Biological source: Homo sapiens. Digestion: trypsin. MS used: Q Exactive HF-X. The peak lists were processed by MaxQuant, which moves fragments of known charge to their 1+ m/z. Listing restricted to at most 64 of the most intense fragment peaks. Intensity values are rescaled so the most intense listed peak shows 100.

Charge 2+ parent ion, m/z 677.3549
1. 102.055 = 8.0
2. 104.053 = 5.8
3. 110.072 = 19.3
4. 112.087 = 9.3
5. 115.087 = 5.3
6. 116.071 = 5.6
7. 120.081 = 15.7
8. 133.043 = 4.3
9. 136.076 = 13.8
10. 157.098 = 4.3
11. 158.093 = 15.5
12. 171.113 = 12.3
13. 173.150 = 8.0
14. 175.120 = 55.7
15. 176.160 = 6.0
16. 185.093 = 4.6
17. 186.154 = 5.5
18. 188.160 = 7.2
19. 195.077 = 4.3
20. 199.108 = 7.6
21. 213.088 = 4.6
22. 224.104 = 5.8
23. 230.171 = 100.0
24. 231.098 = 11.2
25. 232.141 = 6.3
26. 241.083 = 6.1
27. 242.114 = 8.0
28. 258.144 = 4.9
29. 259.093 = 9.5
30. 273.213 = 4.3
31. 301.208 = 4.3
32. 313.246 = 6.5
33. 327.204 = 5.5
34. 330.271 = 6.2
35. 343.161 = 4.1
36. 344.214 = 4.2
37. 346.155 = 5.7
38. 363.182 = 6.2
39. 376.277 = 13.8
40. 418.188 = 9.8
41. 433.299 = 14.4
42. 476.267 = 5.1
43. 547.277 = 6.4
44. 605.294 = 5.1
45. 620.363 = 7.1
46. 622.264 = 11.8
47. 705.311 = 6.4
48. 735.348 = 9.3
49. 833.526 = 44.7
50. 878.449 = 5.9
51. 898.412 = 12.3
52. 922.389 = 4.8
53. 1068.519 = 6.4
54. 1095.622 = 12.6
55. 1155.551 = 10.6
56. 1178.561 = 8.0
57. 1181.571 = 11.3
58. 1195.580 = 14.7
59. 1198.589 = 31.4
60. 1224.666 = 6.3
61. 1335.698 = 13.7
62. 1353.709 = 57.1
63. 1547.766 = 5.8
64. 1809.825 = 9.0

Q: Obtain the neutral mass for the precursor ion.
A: A neutral mass of 1352.695 Da follows from (m/z − 1.00728) × 2.

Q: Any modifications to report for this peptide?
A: Yes, the peptide bears a TMT 6/10/11-plex tag on K5.

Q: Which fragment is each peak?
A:
- 175.120: y1 +R
- 363.182: y3 +GM
- 476.267: y4 +I
- 833.526: y5 +K[+229.1629]
- 1095.622: y7 +FD
- 1224.666: y8 +E
- 259.093: b2 +EE
- 878.449: b5 +FDK[+229.1629]
- 158.093: y1-NH3
- 346.155: y3-NH3
- 241.083: b2-H2O
- 102.055: a1
- 231.098: a2
- 1353.709: precursor
- 620.363: int. FDK[+229.1629]
- 104.053: Imm-M
- 112.087: Imm-R-NH3
- 120.081: Imm-F
- 230.171: cleaved tag

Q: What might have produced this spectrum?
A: EEFDK[+229.1629]IGMR
Estimated confidence: firm

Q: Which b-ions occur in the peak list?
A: b2 and b5.

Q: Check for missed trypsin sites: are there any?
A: The chain stayed uncut after K5, which makes 1.